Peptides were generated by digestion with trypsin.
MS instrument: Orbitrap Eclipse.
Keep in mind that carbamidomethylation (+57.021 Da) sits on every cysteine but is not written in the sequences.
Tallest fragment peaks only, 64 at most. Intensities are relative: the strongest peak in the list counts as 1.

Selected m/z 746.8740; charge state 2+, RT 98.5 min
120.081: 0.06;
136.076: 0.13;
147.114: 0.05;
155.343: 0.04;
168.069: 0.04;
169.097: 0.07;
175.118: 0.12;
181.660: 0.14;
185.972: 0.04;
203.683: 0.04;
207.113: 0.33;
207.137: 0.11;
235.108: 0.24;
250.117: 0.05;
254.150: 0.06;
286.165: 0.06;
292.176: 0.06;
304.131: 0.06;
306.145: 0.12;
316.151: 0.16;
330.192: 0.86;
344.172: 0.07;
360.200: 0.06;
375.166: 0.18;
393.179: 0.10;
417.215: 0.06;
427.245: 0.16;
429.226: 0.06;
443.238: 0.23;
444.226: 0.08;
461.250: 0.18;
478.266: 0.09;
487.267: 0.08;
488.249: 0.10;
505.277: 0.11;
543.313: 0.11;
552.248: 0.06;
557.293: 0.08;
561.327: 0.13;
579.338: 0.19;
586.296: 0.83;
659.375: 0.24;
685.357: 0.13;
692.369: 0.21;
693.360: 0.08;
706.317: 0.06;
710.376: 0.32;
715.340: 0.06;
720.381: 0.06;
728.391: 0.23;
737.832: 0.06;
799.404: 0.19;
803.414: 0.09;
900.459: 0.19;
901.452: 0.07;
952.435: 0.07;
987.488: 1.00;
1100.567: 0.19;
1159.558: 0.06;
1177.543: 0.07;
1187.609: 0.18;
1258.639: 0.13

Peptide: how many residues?
It has 14 residues.

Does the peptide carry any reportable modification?
No, nothing to report.

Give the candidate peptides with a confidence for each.
- AYASISTNVPEQGR, very high

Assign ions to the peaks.
y9 = 987.488 | y5 = 586.296 | a2 = 207.113 | b2 = 235.108 | y8 = 900.459 | y10 = 1100.567 | y7 = 799.404 | y11 = 1187.609 | b4-H2O = 375.166 | y6 = 685.357 | immonium Y = 136.076 | y12 = 1258.639 | y1 = 175.118 | b3 = 306.145 | b4 = 393.179 | b5-H2O = 488.249 | y3 = 360.200

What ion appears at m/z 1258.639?
mz=1258.639; ion=y12; description=the last 12 residues (ASISTNVPEQGR), charge 1+

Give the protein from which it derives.
Uncharacterized protein (Rv3196A, L7N668), residues 51 to 64.

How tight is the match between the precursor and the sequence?
We calculate m/z 746.8732, so the error is +1.1 ppm.